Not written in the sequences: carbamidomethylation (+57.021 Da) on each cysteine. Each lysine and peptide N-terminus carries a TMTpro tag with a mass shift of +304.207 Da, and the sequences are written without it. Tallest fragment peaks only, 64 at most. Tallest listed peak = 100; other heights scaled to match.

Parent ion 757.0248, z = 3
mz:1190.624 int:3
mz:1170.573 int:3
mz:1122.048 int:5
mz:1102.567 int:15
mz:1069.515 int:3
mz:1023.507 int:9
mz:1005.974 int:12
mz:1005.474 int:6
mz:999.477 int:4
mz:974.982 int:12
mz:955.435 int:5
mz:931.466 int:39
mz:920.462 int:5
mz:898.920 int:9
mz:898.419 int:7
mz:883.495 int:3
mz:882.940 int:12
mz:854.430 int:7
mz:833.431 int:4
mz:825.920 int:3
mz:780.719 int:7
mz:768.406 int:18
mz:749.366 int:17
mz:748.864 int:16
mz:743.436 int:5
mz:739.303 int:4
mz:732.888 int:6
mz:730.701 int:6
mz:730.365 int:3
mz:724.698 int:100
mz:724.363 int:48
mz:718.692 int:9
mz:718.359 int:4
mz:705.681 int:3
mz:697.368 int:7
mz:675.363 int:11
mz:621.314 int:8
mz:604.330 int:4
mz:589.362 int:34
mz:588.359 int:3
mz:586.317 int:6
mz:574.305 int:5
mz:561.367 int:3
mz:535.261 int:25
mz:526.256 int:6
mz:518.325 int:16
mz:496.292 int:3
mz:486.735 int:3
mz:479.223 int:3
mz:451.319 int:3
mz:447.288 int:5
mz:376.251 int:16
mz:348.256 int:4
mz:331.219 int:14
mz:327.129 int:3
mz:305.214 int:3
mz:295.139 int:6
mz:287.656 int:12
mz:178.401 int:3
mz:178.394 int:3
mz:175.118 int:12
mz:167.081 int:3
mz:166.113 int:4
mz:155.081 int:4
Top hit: APSDTGSLS[+79.9663]PPWDQDRR (98%)
Elemental formula: C87[13C]7H147N26[15N]2O35P
Matched intensity: 54%
Bonds covered: 9 of 16
Protein match: Melanoma inhibitory activity protein 2 (MIA2, Q96PC5)
Residues: 1196-1212
Taxon: Homo sapiens
Neutral mass: 2268.053 Da
Residues the ladder does not order: P2-D4, T5-G6, L8-S9, P11-D13, Q14-D15
Peak identities:
mz:1190.624 int:3 <?>
mz:1170.573 int:3 <?>
mz:1122.048 int:5 <?>
mz:1102.567 int:15 <b(9)-H3PO4>
mz:1069.515 int:3 <y(8)>
mz:1023.507 int:9 <?>
mz:1005.974 int:12 <?>
mz:1005.474 int:6 <?>
mz:999.477 int:4 <?>
mz:974.982 int:12 <?>
mz:955.435 int:5 <y(7)-NH3>
mz:931.466 int:39 <?>
mz:920.462 int:5 <b(7)>
mz:898.920 int:9 <y(16)-H3PO4++ isotope>
mz:898.419 int:7 <y(16)-H3PO4++>
mz:883.495 int:3 <?>
mz:882.940 int:12 <?>
mz:854.430 int:7 <?>
mz:833.431 int:4 <b(6)>
mz:825.920 int:3 <?>
mz:780.719 int:7 <?>
mz:768.406 int:18 <?>
mz:749.366 int:17 <y(13)-H3PO4++ isotope>
mz:748.864 int:16 <y(13)-H3PO4++>
mz:743.436 int:5 <?>
mz:739.303 int:4 <PPWDQD internal>
mz:732.888 int:6 <?>
mz:730.701 int:6 <?>
mz:730.365 int:3 <?>
mz:724.698 int:100 <p-H3PO4+++ isotope>
mz:724.363 int:48 <p-H3PO4+++>
mz:718.692 int:9 <?>
mz:718.359 int:4 <?>
mz:705.681 int:3 <?>
mz:697.368 int:7 <?>
mz:675.363 int:11 <b(4)>
mz:621.314 int:8 <?>
mz:604.330 int:4 <?>
mz:589.362 int:34 <?>
mz:588.359 int:3 <?>
mz:586.317 int:6 <?>
mz:574.305 int:5 <y(4)>
mz:561.367 int:3 <?>
mz:535.261 int:25 <y(8)++>
mz:526.256 int:6 <y(8)-H2O++>
mz:518.325 int:16 <?>
mz:496.292 int:3 <?>
mz:486.735 int:3 <y(7)++>
mz:479.223 int:3 <?>
mz:451.319 int:3 <?>
mz:447.288 int:5 <?>
mz:376.251 int:16 <b(1)>
mz:348.256 int:4 <a(1)>
mz:331.219 int:14 <y(2)>
mz:327.129 int:3 <?>
mz:305.214 int:3 <tag ion>
mz:295.139 int:6 <?>
mz:287.656 int:12 <y(4)++>
mz:178.401 int:3 <?>
mz:178.394 int:3 <?>
mz:175.118 int:12 <y(1)>
mz:167.081 int:3 <?>
mz:166.113 int:4 <y(2)++>
mz:155.081 int:4 <?>

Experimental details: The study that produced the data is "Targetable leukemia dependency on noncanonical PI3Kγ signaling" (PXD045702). Origin (species): Homo sapiens. Conditions of this sample: extract: phosphopeptide enrichment (Fe-NTA). Proteins were cut into peptides with trypsin. Data were collected with HCD fragmentation on Orbitrap Fusion Lumos.